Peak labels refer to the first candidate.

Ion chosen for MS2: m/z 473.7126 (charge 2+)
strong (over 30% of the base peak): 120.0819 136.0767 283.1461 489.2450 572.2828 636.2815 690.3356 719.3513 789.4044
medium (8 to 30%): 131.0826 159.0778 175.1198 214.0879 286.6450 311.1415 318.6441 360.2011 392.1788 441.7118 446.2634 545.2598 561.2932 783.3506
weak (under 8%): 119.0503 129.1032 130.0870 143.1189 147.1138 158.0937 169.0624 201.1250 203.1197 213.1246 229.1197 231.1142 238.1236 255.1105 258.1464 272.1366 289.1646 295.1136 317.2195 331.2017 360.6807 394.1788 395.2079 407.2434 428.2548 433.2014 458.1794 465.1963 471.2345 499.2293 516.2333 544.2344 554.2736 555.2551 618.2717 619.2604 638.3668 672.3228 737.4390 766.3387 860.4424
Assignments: 136.0767: Imm-Y | 636.2815: y(5) | 283.1461: a(2) | 572.2828: y(5)-CH4SO | 489.2450: y(4) | 120.0819: Imm-F | 719.3513: y(6)-CH4SO | 783.3506: y(6) | 392.1788: y(6)++ | 360.2011: y(3) | 311.1415: b(2) | 441.7118: prec-CH4SO++ | 286.6450: y(5)-CH4SO++ | 318.6441: y(5)++ | 175.1198: y(1) | 289.1646: y(2) | 471.2345: y(4)-H2O | 295.1136: internal FM[Oxidation] | 394.1788: b(3)-CH4SO | 458.1794: b(3) | 619.2604: y(5)-NH3 | 618.2717: y(5)-H2O | 272.1366: y(2)-NH3 | 158.0937: y(1)-NH3 | 465.1963: prec-NH3++
Best match: YFM[Oxidation]EANR (99%)
Modified residues: oxidation on M3 | Chemical formula: C41H59N11O13S | Share of listed intensity explained: 70% | Source protein: Serine/threonine-protein kinase Nek10 (NEK10, Q6ZWH5) | Taxon: Homo sapiens | Neutral mass: 945.411 Da | Order not fixed by the main ion series: none

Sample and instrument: Sample organism: Homo sapiens. The protease used was trypsin. How were the ions fragmented? By HCD.